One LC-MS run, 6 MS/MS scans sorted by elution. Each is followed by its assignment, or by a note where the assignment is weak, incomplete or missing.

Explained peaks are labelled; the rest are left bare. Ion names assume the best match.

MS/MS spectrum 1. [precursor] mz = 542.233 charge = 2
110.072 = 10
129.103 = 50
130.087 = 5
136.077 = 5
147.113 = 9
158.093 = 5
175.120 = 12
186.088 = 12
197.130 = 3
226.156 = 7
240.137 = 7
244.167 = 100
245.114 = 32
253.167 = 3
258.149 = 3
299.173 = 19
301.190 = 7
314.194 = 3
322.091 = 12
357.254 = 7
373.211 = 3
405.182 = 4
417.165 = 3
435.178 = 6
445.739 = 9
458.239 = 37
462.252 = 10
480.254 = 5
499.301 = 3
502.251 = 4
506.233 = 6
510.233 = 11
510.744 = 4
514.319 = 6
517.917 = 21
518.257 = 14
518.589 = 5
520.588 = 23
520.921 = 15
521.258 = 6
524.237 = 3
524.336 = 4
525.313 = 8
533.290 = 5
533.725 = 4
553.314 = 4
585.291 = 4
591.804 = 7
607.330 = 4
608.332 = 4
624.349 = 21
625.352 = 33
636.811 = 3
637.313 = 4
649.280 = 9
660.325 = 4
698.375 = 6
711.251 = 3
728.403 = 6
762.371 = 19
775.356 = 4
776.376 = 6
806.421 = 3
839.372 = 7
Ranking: no confident match
Measured neutral mass: 1082.451 Da

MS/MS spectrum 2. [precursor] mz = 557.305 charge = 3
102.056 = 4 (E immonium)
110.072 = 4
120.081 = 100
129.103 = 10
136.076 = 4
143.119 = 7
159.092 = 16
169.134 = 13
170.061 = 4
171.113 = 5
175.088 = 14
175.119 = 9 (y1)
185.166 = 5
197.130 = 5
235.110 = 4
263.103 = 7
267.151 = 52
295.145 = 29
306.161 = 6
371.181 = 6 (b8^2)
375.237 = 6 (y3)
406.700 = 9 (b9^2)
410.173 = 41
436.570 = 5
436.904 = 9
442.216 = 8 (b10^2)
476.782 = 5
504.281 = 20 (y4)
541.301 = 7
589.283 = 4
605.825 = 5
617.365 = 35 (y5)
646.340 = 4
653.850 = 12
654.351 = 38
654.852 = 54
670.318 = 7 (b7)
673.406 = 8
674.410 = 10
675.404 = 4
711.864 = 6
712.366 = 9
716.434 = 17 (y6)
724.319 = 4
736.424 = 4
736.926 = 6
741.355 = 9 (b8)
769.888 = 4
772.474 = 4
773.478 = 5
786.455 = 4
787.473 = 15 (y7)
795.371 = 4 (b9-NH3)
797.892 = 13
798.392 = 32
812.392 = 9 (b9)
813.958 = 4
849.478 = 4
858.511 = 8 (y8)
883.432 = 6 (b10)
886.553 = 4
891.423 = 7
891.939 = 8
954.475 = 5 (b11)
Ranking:
#1 [+42.0106]-AGNKGAEAAAAVLETVR, 50%
#2 AGNK[+42.0106]GAEAAAAVLETVR, 50%
The fragments leave the site open.
Organism: Nitratidesulfovibrio vulgaris; Measured neutral mass: 1668.893 Da

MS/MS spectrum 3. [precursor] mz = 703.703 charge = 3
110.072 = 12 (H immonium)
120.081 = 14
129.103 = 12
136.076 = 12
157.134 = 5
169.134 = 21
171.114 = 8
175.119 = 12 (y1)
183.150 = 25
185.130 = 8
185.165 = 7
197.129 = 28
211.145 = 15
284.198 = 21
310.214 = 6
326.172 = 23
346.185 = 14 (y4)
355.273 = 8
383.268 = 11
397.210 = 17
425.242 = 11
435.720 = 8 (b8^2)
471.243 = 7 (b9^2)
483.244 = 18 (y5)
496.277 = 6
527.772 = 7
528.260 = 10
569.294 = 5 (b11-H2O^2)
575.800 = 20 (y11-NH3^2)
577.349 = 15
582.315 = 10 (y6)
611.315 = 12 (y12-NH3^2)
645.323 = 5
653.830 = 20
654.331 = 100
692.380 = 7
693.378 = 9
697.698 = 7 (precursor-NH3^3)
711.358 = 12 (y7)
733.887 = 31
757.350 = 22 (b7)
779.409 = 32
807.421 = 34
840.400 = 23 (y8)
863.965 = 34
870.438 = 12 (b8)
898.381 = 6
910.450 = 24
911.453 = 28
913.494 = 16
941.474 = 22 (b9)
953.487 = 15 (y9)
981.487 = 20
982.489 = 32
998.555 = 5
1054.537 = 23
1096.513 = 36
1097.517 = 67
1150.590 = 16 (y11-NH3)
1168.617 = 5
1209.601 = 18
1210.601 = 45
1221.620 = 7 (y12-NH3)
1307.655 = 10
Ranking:
#1 GRDVEAEIALTLEEVHGGGR as its M+1 isotope, 90%
Calculated mass: 2107.0658 Da; Backbone bonds with an ion: 10 of 19; Measured neutral mass: 2108.087 Da (M+1 peak)
Likely co-fragmented peptide: VPLDAMSDFALAR [z=2] - b2 197.129, b3 310.214, b4 425.242, b5 496.277, y5 577.349, y6 692.380, y7 779.409, y8 910.450, y9 981.487, y10 1096.513, y11 1209.601

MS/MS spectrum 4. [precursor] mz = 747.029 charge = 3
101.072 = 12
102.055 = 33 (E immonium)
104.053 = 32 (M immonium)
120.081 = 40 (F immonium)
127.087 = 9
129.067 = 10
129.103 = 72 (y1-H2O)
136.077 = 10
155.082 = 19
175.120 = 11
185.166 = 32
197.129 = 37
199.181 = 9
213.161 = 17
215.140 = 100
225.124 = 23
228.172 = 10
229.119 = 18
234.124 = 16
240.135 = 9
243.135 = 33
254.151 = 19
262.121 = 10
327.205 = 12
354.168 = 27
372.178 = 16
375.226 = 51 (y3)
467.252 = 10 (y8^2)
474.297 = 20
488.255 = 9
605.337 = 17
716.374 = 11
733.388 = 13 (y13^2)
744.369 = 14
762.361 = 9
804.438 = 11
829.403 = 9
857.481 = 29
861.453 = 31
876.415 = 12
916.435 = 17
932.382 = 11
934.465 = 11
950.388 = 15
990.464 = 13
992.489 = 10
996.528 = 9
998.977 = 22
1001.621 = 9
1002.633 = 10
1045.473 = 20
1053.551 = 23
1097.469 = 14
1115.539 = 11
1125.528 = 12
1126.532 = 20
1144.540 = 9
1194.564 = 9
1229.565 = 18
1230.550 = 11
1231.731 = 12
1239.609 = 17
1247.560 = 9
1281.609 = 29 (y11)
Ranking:
#1 TGDELEELANSFNKMANDIK, 25%
#2 something else, 75%
Measured neutral mass: 2238.065 Da

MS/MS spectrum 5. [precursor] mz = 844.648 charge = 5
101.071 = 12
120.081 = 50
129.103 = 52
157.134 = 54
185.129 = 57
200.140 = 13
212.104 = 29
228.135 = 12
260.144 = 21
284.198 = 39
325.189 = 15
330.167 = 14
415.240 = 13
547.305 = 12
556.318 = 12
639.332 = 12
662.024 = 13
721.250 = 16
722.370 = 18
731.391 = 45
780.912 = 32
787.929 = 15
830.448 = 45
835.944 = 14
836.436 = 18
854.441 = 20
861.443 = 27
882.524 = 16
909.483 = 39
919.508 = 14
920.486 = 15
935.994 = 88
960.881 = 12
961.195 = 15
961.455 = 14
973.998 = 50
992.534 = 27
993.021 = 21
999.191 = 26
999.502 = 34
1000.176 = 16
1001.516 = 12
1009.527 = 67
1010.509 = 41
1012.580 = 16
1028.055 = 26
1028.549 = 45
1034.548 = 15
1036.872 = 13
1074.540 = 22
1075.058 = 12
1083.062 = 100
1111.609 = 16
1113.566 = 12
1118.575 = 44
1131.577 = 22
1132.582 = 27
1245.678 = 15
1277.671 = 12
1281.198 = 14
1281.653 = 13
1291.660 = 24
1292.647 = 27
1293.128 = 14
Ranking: no peptide assigned
Measured neutral mass: 4218.204 Da

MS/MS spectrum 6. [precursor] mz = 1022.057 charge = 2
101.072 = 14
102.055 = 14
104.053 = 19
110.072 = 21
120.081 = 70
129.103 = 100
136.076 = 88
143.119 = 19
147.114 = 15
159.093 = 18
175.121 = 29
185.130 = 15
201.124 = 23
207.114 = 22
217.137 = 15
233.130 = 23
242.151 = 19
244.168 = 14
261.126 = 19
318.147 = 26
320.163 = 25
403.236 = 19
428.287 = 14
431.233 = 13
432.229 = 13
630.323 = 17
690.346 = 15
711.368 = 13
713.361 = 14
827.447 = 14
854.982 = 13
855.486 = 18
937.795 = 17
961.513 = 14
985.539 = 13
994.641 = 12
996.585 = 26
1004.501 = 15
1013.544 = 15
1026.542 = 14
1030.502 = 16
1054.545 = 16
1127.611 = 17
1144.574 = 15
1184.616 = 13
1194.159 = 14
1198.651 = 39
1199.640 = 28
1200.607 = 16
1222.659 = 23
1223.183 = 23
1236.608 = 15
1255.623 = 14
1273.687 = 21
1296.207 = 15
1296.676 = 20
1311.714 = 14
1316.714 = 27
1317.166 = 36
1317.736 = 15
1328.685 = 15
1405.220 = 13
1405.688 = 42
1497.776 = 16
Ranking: unknown
Measured neutral mass: 2042.099 Da

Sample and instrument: The study covers Nitratidesulfovibrio vulgaris str. Hildenborough and Methanococcus maripaludis S2. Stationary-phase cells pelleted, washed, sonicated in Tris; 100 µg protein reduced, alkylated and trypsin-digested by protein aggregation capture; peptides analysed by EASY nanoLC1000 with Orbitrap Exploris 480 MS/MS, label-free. Experimental condition: material: whole cells; medium: CCMA medium, anaerobic, 37 °C; time: stationary phase. Digestion was done with trypsin. Acquisition: HCD on Orbitrap Exploris 480.